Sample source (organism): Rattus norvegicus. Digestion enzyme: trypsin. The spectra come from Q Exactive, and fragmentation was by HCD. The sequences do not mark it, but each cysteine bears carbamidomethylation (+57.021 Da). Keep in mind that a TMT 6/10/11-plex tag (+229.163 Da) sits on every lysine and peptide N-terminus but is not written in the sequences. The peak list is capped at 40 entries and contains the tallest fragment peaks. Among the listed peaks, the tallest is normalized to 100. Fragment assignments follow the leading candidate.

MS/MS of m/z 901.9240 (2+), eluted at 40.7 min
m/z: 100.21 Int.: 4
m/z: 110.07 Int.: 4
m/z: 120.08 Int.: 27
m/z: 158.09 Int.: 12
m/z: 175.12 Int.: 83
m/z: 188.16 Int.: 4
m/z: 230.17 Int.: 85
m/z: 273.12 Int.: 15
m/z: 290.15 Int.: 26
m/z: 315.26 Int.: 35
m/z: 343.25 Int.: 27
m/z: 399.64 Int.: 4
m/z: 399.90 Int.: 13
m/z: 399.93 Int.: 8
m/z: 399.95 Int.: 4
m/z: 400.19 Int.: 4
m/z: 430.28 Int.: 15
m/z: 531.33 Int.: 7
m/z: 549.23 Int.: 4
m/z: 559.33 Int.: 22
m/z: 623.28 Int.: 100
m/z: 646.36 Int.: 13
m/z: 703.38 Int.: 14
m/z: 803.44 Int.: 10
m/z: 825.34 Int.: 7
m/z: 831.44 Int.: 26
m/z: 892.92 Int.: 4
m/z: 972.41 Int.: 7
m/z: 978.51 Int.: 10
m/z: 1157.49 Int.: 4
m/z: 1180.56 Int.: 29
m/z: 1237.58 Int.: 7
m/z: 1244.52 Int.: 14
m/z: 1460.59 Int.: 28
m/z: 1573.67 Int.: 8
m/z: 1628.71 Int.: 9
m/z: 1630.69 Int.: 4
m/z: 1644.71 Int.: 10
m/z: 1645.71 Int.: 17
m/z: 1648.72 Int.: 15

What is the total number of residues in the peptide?
14 amino acid residues.

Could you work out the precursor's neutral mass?
The m/z less the proton mass (1.00728), all multiplied by 2, is 1801.833 Da.

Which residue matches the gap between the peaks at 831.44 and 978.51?
That is a gap of 147.07, so it matches phenylalanine (F) (residue mass 147.07).

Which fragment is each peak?
120.08 immonium F
158.09 y1-NH3
175.12 y1
230.17 intact tag
273.12 y2-NH3
290.15 y2
315.26 a1
343.25 b1
430.28 b2
531.33 a3
549.23 y4-NH3
559.33 b3
623.28 y5
646.36 b4
703.38 b5
803.44 a6
825.34 y7
831.44 b6
892.92 prec-H2O²⁺
972.41 y8
978.51 b7
1157.49 y10
1180.56 b9
1237.58 b10
1244.52 y11
1460.59 y13

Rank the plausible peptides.
* ISESGQFSDGFEDR	99%

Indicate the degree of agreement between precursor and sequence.
The expected m/z is 901.9234, making the error +0.7 ppm.

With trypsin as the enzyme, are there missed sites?
No missed sites.